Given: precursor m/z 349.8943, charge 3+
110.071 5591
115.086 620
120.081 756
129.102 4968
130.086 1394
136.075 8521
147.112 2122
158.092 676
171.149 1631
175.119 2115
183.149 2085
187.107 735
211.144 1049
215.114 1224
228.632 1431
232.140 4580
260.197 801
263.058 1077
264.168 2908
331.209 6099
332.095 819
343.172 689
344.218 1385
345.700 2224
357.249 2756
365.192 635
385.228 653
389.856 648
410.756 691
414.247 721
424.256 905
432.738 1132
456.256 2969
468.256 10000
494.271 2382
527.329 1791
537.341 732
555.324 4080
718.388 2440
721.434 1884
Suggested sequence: KVVNLHPLK
Confidence: confident
Alternatives: none
Modified residues: none
Formula: C49H86N14O11
Calculated monoisotopic mass: 1046.6600 Da
Precursor mass error: +1.0 ppm
Explained intensity: 28%
Bond coverage: 5 of 8
Protein match: General transcription factor 3C polypeptide 1 (GTF3C1, Q12789)
Species: Homo sapiens
Neutral mass: 1046.661 Da
Order not fixed by the main ion series: K1-V2, N4-H6
Fragment annotation:
110.071 5591 <H immonium>
115.086 620 <?>
120.081 756 <?>
129.102 4968 <y1-H2O>
130.086 1394 <y1-NH3>
136.075 8521 <?>
147.112 2122 <y1>
158.092 676 <?>
171.149 1631 <?>
175.119 2115 <?>
183.149 2085 <?>
187.107 735 <?>
211.144 1049 <b2-NH3>
215.114 1224 <?>
228.632 1431 <?>
232.140 4580 <?>
260.197 801 <y2>
263.058 1077 <?>
264.168 2908 <?>
331.209 6099 <?>
332.095 819 <?>
343.172 689 <?>
344.218 1385 <p-NH3^3+>
345.700 2224 <?>
357.249 2756 <y3>
365.192 635 <int(NLH)>
385.228 653 <?>
389.856 648 <?>
410.756 691 <y7^2+>
414.247 721 <?>
424.256 905 <b4-NH3>
432.738 1132 <?>
456.256 2969 <?>
468.256 10000 <?>
494.271 2382 <?>
527.329 1791 <?>
537.341 732 <b5-NH3>
555.324 4080 <?>
718.388 2440 <?>
721.434 1884 <y6>
Probably mixed in: LARDVYVGR/3 at m/z 350.20, with y1 175.119, y2 232.140, y3 331.209, b4 456.256, y4 494.271, b5 555.324, b6 718.388

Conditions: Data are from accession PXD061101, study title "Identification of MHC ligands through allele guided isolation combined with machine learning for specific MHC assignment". Sample origin: Homo sapiens. Conditions of this sample: strain: LP-1; material: cell line MHC class I immunopeptides; extract: sequential acetonitrile elution (mix). Peptides analyzed as is, no protease digest. Fragmentation was carried out by HCD, with Q Exactive as the instrument.